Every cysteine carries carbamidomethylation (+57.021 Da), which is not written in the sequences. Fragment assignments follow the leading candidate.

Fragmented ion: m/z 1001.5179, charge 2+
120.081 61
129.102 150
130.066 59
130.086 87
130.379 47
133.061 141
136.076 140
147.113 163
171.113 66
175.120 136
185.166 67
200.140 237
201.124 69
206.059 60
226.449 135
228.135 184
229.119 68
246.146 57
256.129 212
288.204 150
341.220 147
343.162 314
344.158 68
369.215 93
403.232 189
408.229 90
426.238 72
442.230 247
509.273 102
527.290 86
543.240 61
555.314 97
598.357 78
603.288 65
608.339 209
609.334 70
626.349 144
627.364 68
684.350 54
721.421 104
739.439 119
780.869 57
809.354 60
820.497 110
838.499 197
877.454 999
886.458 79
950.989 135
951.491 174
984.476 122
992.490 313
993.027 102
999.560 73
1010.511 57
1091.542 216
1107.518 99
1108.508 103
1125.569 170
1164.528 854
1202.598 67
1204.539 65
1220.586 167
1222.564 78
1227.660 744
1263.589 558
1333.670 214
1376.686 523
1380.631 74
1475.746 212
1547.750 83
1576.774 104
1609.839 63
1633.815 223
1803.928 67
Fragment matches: 175.120 y1 +R | 877.454 y8 | 992.490 y9 +D | 1107.518 y10 +D | 1164.528 y11 +G | 1263.589 y12 +V | 1376.686 y13 +L | 1475.746 y14 +V | 1576.774 y15 +T | 1633.815 y16 +G | 1803.928 y18 +GL | 950.989 y19^2 +P | 256.129 b3 +TPG | 369.215 b4 +L | 426.238 b5 +G | 527.290 b6 +T | 626.349 b7 +V | 739.439 b8 +L | 838.499 b9 +V | 1125.569 b12 +GDD | 408.229 b5-H2O | 509.273 b6-H2O | 608.339 b7-H2O | 721.421 b8-H2O | 820.497 b9-H2O | 1547.750 b17-H2O | 171.113 a2 | 228.135 a3 | 341.220 a4 | 598.357 a7 | 201.124 internal-TV | 344.158 internal-GSQA | 136.076 imm. Y | 951.491 y19^2 isotope
Likeliest peptide: TPGLGTVLVGDDPGSQAYVR
Match confidence: almost certain, 99%
Runners-up: none found
PTMs: none
Intensity explained: 58%
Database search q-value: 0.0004
Stretches of unproven order: P13-V19

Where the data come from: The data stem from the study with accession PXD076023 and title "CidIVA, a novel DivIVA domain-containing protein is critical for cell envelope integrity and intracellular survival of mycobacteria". Conditions of this sample: organism: Mycobacterium smegmatis; material: cell lysate immunoprecipitate; treatment: anti-FLAG pull-down; time: 12 h growth. The proteins had been digested by trypsin. Acquired on orbitrap with HCD.